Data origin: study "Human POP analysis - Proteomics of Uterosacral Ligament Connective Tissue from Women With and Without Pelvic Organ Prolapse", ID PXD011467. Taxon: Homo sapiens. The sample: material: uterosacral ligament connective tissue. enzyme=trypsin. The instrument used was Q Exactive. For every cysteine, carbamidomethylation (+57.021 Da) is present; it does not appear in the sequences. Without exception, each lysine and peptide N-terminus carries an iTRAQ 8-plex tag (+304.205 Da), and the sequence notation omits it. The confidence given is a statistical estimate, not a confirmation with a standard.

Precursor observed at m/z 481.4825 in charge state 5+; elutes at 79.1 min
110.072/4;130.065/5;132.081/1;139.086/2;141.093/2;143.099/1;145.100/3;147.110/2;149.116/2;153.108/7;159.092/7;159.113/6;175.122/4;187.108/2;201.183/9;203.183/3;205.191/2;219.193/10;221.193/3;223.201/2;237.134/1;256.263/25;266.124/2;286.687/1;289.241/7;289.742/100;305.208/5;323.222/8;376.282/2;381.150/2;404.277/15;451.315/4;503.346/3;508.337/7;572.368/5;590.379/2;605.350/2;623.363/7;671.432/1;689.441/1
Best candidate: VVSVLTVVHQDWLN[Deamidated]GK 85%
Modified residues: deamidation on N14; Calculated monoisotopic mass: 2402.3783 Da; Explained intensity: 24%; Backbone bonds with an ion: 7 of 15; Source protein: Immunoglobulin heavy constant gamma 2 (IGHG2, P01859); Species: Homo sapiens; Observed mass: 2402.376 Da
Assignments: imm(H) = 110.072, imm(W) = 159.092, tag ion = 305.208, a1 = 376.282, int. HQD = 381.150, b1 = 404.277, y1 = 451.315, b2 = 503.346, y2 = 508.337, b3-H2O = 572.368, b3 = 590.379, y3-H2O = 605.350, y3 = 623.363, b4-H2O = 671.432, b4 = 689.441